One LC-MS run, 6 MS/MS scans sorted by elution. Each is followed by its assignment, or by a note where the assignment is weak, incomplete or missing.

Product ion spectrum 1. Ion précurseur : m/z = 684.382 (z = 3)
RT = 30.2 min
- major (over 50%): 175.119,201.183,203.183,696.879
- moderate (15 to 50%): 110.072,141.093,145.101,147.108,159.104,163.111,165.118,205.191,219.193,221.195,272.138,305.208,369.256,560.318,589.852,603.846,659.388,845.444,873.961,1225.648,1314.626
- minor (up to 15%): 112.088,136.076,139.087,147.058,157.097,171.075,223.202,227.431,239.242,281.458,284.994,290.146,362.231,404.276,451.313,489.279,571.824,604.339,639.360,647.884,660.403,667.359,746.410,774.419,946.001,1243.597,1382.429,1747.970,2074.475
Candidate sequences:
- (+304.21)-K(+304.21)AT(-18.01)DAEADVASLNR	possible
- (+304.21)-K(+304.21)ATD(-18.01)AEADVASLNR	unlikely
- (+304.21)-K(+304.21)ATDAE(-18.01)ADVASLNR	unlikely
Same sequence; the site is what is uncertain.
Peak annotations (top candidate): 112.09 = R-NH3 immonium, 175.12 = y1, 272.14 = y2-NH3, 369.26 = b1^2+, 489.28 = y4, 560.32 = y5, 603.85 = b6^2+, 639.36 = b7^2+, 659.39 = y6, 696.88 = b8^2+, 746.41 = b9^2+, 774.42 = y7, 845.44 = y8, 1243.60 = y12, 1314.63 = y13

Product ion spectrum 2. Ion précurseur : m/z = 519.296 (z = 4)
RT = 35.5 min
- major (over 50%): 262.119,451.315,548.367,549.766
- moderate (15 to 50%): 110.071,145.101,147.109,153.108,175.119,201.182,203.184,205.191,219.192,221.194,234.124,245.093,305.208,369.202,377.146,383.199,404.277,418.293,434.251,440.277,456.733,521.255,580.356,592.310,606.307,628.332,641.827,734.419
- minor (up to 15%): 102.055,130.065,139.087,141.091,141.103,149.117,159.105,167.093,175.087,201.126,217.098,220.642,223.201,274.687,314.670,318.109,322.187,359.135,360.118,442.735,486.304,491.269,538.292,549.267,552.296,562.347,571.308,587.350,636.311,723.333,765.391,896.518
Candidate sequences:
- (+304.21)-EH(+57.02)HFEGIALVEK(+304.21)	possible
- (+304.21)-E(+57.02)HHFEGIALVEK(+304.21)	unlikely
Same sequence; the site is what is uncertain.
Peak annotations (top candidate): 102.06 = E immonium, 110.07 = H immonium, 314.67 = b2^2+, 383.20 = b3^2+, 434.25 = b1, 451.32 = y1, 456.73 = b4^2+, 521.26 = b5^2+, 549.77 = b6^2+, 562.35 = y2-H2O, 580.36 = y2, 606.31 = b7^2+, 628.33 = b2, 641.83 = b8^2+, 765.39 = b3

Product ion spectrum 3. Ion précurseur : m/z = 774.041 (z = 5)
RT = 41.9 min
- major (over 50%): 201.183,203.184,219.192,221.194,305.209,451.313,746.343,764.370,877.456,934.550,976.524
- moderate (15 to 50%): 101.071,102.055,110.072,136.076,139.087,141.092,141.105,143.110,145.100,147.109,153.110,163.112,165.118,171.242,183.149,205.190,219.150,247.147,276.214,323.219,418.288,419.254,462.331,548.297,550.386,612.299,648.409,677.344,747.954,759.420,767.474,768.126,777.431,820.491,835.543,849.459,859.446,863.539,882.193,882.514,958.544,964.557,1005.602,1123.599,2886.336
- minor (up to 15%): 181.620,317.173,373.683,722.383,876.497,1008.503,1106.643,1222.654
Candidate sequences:
- (+304.21)-NEESLVFVQTDK(+304.21)PIYK(+304.21)PE(+57.02)QTVK(+304.21)	possible
- (+304.21)-NEESLVFVQTD(+57.02)K(+304.21)PIYK(+304.21)PEQTVK(+304.21)	unlikely
Same sequence; the site is what is uncertain.
Peak annotations (top candidate): 101.07 = Q immonium, 102.06 = E immonium, 136.08 = Y immonium, 419.25 = b1, 451.31 = y1, 548.30 = b2, 550.39 = y2, 612.30 = int PE(+57.02)QTV, 677.34 = b3, 747.95 = y7^2+, 764.37 = b4, 767.47 = y11^3+, 820.49 = y8-H2O^2+, 849.46 = a5, 859.45 = b5-H2O, 877.46 = b5, 882.19 = y14^3+, 934.55 = y10^2+, 976.52 = b6, 1123.60 = b7, 1222.65 = b8

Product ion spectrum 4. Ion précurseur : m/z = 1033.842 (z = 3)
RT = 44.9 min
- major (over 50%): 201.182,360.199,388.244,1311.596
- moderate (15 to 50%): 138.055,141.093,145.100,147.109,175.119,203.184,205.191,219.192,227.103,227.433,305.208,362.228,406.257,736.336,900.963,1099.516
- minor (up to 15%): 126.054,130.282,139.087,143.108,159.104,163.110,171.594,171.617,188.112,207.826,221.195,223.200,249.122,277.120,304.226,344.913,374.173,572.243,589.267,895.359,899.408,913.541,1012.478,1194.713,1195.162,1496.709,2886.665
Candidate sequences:
- (+304.21)-TPEFEEFN(+0.98)GK(+304.21)PDSLYFNDGQR	probable
- (+304.21)-TPEFEEFNGK(+304.21)PDSLYFNDGQR with an M+1 precursor	unlikely
Either deamidation, or the instrument picked a heavier isotope.
Peak annotations (top candidate): 175.12 = y1, 360.20 = y3, 374.17 = int PEF, 406.26 = b1, 572.24 = y5-NH3, 589.27 = y5, 736.34 = y6, 899.41 = y7, 900.96 = y13^2+, 1012.48 = y8, 1099.52 = y9, 1311.60 = y11

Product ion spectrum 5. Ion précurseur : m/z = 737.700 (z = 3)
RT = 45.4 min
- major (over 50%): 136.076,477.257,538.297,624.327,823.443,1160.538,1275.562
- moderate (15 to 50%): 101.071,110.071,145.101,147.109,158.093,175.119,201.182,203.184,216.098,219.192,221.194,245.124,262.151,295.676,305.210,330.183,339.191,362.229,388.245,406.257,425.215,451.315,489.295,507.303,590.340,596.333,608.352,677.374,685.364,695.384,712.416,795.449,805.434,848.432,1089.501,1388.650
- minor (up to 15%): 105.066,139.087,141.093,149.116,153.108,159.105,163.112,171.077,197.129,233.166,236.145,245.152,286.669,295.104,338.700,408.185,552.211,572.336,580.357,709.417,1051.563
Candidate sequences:
- (+304.21)-TTTSQLDADGS(-18.01)YFLYSR	possible
- (+304.21)-TTTSQLDAD(-18.01)GSYFLYSR	possible
Same sequence; the site is what is uncertain.
Peak annotations (top candidate): 101.07 = Q immonium, 136.08 = Y immonium, 158.09 = y1-NH3, 175.12 = y1, 216.10 = int SQ, 245.12 = y2-NH3, 262.15 = y2, 406.26 = b1, 408.19 = y3-NH3, 425.22 = y3, 489.30 = b2-H2O, 507.30 = b2, 538.30 = y4, 580.36 = a3, 590.34 = b3-H2O, 608.35 = b3, 677.37 = b4-H2O, 685.36 = y5, 695.38 = b4, 795.45 = a5, 805.43 = b5-H2O, 823.44 = b5, 848.43 = y6, 1051.56 = b7, 1089.50 = y9, 1160.54 = y10, 1275.56 = y11, 1388.65 = y12

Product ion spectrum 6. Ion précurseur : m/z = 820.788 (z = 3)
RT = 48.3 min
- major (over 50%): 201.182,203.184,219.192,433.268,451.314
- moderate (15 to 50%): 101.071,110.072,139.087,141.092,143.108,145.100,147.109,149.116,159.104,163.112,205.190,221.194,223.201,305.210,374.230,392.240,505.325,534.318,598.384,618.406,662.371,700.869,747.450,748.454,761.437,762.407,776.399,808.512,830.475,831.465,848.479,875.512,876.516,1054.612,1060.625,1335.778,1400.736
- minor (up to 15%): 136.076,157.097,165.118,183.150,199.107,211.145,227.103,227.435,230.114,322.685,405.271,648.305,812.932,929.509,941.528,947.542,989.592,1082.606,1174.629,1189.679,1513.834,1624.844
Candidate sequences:
- (+304.21)-QTQVSVLPEGGETPLFK(+304.21) + a sodium ion in place of a proton (+21.982 Da) (site open)	probable
Peak annotations: 101.07 = Q immonium, 305.21 = whole tag, 405.27 = a1, 433.27 = b1, 451.31 = y1, 534.32 = b2, 598.38 = y2, 662.37 = b3, 700.87 = y10^2+, 761.44 = b4, 808.51 = y4, 830.48 = b5-H2O, 831.47 = b5-NH3, 848.48 = b5, 947.54 = b6, 1060.63 = b7, 1400.74 = y10, 1513.83 = y11

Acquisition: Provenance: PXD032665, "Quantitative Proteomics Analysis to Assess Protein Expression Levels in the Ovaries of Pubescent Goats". Species sampled: Capra hircus. Conditions of this sample: strain: Anhui white goat; material: ovary; itraq mix: prepubertal and pubertal ovaries. Protease used: trypsin. Acquisition instrument: Q Exactive HF.